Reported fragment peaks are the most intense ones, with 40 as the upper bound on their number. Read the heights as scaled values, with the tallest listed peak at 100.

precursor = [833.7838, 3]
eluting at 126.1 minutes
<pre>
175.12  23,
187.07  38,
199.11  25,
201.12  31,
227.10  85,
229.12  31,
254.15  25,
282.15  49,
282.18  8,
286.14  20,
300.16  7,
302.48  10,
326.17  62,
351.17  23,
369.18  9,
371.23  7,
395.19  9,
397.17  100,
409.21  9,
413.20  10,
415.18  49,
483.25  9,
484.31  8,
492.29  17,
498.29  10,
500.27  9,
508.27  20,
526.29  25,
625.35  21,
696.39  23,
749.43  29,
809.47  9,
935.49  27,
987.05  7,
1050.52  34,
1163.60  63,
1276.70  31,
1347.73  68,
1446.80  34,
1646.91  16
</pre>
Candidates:
#1 EGLDLPEVSLVAILDADKEGFLR	99%
Modified residues: none
Elemental formula: C112H183N27O37
Precursor mass error: +1.1 ppm
Share of listed intensity explained: 83%
Cleavages seen: 13 of 22
Measured neutral mass: 2498.330 Da
Peak labels:
<pre>
175.12  23 "y1",
187.07  38 "b2",
199.11  25 "int PE-CO",
201.12  31 "int SL",
227.10  85 "int PE",
229.12  31 "int LD",
254.15  25 "unknown",
282.15  49 "b3-H2O",
282.18  8 "unknown",
286.14  20 "int GLD",
300.16  7 "b3",
302.48  10 "unknown",
326.17  62 "int DLP",
351.17  23 "unknown",
369.18  9 "unknown",
371.23  7 "int SLVA",
395.19  9 "unknown",
397.17  100 "b4-H2O",
409.21  9 "unknown",
413.20  10 "int PEVS",
415.18  49 "b4",
483.25  9 "unknown",
484.31  8 "unknown",
492.29  17 "y4",
498.29  10 "unknown",
500.27  9 "unknown",
508.27  20 "unknown",
526.29  25 "int PEVSL",
625.35  21 "int PEVSLV",
696.39  23 "unknown",
749.43  29 "y6",
809.47  9 "unknown",
935.49  27 "y8",
987.05  7 "unknown",
1050.52  34 "y9",
1163.60  63 "y10",
1276.70  31 "y11",
1347.73  68 "y12",
1446.80  34 "y13",
1646.91  16 "y15"
</pre>

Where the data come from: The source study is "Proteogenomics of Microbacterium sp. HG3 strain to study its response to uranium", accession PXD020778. Species sampled: Microbacterium sp. Sample details: strain: HG3. Digest: trypsin. Instrument used: Q Exactive HF.